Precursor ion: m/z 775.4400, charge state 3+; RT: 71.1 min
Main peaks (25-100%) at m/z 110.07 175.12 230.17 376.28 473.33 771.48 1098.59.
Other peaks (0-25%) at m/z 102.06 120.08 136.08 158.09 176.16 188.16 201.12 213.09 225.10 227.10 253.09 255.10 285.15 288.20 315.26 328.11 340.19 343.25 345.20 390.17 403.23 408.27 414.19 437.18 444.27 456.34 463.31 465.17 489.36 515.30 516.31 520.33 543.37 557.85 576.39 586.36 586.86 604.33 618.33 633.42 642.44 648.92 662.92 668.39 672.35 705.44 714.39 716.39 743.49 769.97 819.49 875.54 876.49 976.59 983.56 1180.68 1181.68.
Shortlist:
  [+229.1629]-LLSVEPDDHLTVAESLK[+229.1629]	90%
Modifications: a TMT 6/10/11-plex tag on the N-terminus and a TMT 6/10/11-plex tag on K17; Formula: C98[13C]8H176N22[15N]2O33; Theoretical neutral mass: 2323.3041 Da; Precursor mass error: -2.5 ppm; Share of listed intensity explained: 58%; Cleavages seen: 14 of 16; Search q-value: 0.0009
Identified fragments: E immonium (102.06) | H immonium (110.07) | int LS (201.12) | int PD (213.09) | int DH-CO (225.10) | int EP (227.10) | whole tag (230.17) | int DH (253.09) | a1+ (315.26) | int PDD (328.11) | b1+ (343.25) | y1+ (376.28) | b2+ (456.34) | int PDDH (465.17) | y2+ (489.36) | b3+ (543.37) | y3+ (576.39) | b9++ (618.33) | b4+ (642.44) | y4+ (705.44) | b11-H2O++ (716.39) | a5+ (743.49) | b5+ (771.48) | y6+ (875.54) | y7+ (976.59) | b7+ (983.56) | b8+ (1098.59)

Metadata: The sample was prepared from Mus musculus. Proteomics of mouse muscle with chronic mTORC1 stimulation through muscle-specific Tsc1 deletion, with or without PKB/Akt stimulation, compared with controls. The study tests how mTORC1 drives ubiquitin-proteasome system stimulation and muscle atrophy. Experimental condition: material: skeletal muscle. Enzyme: trypsin. Instrument for these spectra: Q Exactive HF.